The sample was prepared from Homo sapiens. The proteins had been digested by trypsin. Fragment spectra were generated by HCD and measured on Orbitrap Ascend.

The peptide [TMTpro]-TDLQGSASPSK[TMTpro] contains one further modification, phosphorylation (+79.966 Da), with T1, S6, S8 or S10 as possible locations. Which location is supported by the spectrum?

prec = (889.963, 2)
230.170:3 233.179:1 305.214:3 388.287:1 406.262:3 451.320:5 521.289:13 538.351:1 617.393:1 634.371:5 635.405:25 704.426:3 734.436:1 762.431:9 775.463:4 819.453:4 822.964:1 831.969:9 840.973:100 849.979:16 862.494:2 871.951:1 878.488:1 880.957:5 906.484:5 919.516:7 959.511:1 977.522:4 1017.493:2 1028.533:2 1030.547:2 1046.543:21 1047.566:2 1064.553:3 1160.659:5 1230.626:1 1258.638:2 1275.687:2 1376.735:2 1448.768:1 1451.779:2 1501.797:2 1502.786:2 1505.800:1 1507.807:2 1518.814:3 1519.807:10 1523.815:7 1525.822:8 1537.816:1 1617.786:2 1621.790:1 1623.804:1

What is seen for b(6) at 906.484 and b(7) at 977.522 fits S8 and does not fit S6. There is a fit between y(2) at 538.351 and y(3) at 635.405 and S8, and none between y(2) at 538.351 and y(3) at 635.405 and S10. What is seen for b(2) at 521.289, b(3) at 634.371 and b(4) at 762.431 fits S8 and does not fit T1. Site: S8. Peptide: [TMTpro]-TDLQGSAS[Phospho]PSK[TMTpro].

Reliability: near certain, 99%
Assignments: 305.214 cleaved tag, 406.262 b(1), 451.320 y(1), 521.289 b(2), 538.351 y(2), 617.393 y(3)-H2O, 634.371 b(3), 635.405 y(3), 704.426 y(4)-H3PO4, 734.436 a(4), 762.431 b(4), 775.463 y(5)-H3PO4, 819.453 b(5), 840.973 precursor-H3PO4++, 862.494 y(6)-H3PO4, 878.488 a(6), 880.957 precursor-H2O++, 906.484 b(6), 919.516 y(7)-H3PO4, 959.511 b(7)-H2O, 977.522 b(7), 1017.493 y(7), 1046.543 b(8)-H3PO4, 1047.566 y(8)-H3PO4, 1160.659 y(9)-H3PO4, 1230.626 b(10)-H3PO4, 1258.638 y(9), 1275.687 y(10)-H3PO4